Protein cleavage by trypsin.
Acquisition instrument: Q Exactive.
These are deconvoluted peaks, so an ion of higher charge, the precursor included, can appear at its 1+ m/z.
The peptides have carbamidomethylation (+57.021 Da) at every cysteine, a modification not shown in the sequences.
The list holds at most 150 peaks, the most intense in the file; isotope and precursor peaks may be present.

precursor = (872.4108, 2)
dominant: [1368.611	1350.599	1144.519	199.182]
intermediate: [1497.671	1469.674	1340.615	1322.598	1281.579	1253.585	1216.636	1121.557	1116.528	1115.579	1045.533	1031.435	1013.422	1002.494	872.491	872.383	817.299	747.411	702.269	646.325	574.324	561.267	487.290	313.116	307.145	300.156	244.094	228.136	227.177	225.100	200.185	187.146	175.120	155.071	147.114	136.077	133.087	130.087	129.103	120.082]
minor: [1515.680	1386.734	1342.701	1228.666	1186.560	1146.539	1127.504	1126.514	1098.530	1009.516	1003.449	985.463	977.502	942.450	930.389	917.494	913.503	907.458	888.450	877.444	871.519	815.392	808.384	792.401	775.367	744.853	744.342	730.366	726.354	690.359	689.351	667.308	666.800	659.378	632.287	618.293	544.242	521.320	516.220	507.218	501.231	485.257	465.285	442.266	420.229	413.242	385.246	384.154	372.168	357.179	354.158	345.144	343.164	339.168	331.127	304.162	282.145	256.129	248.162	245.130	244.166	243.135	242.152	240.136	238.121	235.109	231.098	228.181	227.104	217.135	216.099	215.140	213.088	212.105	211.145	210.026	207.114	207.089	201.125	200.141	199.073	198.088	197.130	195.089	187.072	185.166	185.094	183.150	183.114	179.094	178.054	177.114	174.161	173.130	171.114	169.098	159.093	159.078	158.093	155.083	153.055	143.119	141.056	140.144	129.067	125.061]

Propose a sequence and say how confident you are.
EDREGDDLTLHSFLP
Conf.: firm

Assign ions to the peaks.
- 120.08: imm(F)
- 211.15: y2-H2O
- 354.16: HSF-H2O internal
- 372.17: HSF internal
- 384.15: b3-NH3
- 465.29: LTLH internal
- 485.26: LHSF internal
- 507.22: b9-H2O^2+
- 516.22: b9^2+
- 632.29: b11-H2O^2+
- 702.27: b6
- 817.30: b7
- 930.39: b8
- 1013.42: b9-H2O
- 1031.44: b9
- 1116.53: a10
- 1126.51: b10-H2O
- 1144.52: b10
- 1253.59: a11
- 1281.58: b11
- 1340.62: a12
- 1350.60: b12-H2O
- 1368.61: b12
- 1497.67: b13-H2O
- 1515.68: b13

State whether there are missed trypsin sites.
1, namely after R3.

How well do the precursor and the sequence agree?
m/z (calc) = 872.4128; error = -2.3 ppm.

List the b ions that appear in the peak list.
b6, b7, b8, b9, b10, b11, b12 and b13.